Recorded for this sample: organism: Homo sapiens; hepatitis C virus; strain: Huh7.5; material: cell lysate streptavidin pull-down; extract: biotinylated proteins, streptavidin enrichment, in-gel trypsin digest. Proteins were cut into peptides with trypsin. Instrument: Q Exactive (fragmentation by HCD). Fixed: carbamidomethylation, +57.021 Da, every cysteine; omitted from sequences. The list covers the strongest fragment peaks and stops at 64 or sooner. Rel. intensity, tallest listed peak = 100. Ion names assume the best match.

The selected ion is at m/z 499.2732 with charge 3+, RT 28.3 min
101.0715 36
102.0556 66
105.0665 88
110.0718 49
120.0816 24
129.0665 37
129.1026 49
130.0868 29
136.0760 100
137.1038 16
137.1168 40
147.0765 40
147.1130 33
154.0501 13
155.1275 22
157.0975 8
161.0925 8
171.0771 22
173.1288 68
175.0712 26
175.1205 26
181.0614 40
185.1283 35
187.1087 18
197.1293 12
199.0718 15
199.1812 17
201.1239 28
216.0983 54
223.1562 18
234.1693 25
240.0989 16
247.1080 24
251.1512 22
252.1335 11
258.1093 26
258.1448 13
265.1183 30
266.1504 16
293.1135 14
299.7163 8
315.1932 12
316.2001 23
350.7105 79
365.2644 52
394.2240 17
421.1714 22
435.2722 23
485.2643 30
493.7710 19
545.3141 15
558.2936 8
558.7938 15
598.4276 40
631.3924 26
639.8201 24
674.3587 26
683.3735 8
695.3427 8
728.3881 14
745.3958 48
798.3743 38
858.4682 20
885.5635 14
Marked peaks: 155.1275: y1; 365.2644: y3; 598.4276: y5; 299.7163: y5^2; 885.5635: y8; 175.0712: b2; 137.1168: y1-18; 258.1093: b3-18; 147.0765: a2
Rank 1: SSTTSM[Oxidation]TSVPK[Label:13C(6)15N(2)]PLK[Label:13C(6)15N(2)] (65%) / other (35%)